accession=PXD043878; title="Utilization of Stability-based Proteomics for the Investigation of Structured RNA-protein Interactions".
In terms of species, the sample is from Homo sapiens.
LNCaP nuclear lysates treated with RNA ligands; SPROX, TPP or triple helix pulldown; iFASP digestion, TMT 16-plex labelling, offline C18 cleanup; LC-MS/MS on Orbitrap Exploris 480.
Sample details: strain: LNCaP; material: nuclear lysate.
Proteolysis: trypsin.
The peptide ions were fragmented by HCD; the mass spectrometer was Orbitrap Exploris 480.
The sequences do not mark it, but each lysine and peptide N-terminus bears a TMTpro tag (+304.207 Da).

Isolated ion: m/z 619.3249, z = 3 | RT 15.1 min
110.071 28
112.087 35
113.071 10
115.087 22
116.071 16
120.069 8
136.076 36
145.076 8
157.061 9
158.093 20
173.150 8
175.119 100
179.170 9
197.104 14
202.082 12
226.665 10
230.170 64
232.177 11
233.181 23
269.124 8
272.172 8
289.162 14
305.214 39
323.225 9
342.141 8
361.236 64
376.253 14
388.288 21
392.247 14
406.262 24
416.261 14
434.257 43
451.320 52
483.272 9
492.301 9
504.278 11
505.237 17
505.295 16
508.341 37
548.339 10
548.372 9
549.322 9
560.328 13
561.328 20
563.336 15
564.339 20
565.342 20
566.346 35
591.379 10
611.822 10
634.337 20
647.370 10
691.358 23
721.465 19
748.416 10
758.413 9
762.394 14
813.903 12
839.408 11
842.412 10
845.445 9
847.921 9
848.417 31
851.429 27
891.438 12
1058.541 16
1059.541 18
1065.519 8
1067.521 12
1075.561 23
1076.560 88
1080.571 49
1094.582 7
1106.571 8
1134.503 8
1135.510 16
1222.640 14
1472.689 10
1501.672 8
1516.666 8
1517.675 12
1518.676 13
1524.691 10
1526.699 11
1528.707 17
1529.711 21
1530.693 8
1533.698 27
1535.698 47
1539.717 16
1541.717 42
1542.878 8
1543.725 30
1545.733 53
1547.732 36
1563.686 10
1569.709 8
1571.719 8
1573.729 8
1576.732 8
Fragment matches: 451.320 y1 +K, 508.341 y2 +G, 721.465 y4 +GR, 361.236 y4^2, 483.272 y6^2 +ED, 1094.582 y7 +E, 1222.640 y9 +GA, 611.822 y9^2, 434.257 b1 +E, 505.295 b2 +A, 634.337 b3 +E, 691.358 b4 +G, 762.394 b5 +A, 891.438 b6 +E, 1135.510 b8 +ED, 1076.560 y7-H2O, 406.262 a1, 112.087 Imm-R-NH3, 305.214 tag ion
Candidates, best first: {"EAEGAEEDGRGK": "very strong"}
PTMs: only the fixed ones
Chemical formula: C64[13C]14H128N18[15N]4O29
Calculated mass: 1854.9569 Da
Precursor error: -2.1 ppm
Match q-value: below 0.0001
Protein match: Lysine-specific demethylase 4B (KDM4B, O94953)
Location: 433-444
Order not shown by the fragments: E7-D8, G9-R10